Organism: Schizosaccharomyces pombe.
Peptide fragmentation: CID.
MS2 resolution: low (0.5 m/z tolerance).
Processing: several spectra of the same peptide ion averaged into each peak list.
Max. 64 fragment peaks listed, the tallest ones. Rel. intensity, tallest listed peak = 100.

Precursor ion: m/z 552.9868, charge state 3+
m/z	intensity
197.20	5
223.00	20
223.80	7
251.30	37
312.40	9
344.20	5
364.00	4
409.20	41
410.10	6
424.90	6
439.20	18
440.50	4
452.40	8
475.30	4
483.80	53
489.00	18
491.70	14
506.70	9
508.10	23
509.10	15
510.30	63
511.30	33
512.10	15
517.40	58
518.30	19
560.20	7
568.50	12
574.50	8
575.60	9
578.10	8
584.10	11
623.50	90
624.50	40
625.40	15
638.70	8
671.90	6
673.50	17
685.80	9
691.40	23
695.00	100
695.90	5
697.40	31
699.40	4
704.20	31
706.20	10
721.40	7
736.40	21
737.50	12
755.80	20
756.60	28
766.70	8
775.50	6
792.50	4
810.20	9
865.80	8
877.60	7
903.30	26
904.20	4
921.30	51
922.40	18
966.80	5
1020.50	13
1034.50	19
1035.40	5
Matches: {"SYLTLLTELITYVK": "99%"}
Modified residues: none; Chemical formula: C79H129N15O23; Explained intensity: 42%; Protein: Adenylyl cyclase-associated protein (cap1, P36621); Species: Schizosaccharomyces pombe
Peak identities: 223.00 (a2) | 312.40 (y5++) | 409.20 (y3) | 410.10 (y3 isotope) | 452.40 (b8-H2O++) | 483.80 (y8++) | 510.30 (y4) | 560.20 (b5-H2O) | 574.50 (b10++) | 623.50 (y5) | 624.50 (y5 isotope) | 691.40 (b6) | 697.40 (b12-H2O++) | 704.20 (y12++) | 736.40 (y6) | 737.50 (y6 isotope) | 755.80 (b13++) | 792.50 (b7) | 1034.50 (b9) | 1035.40 (b9 isotope)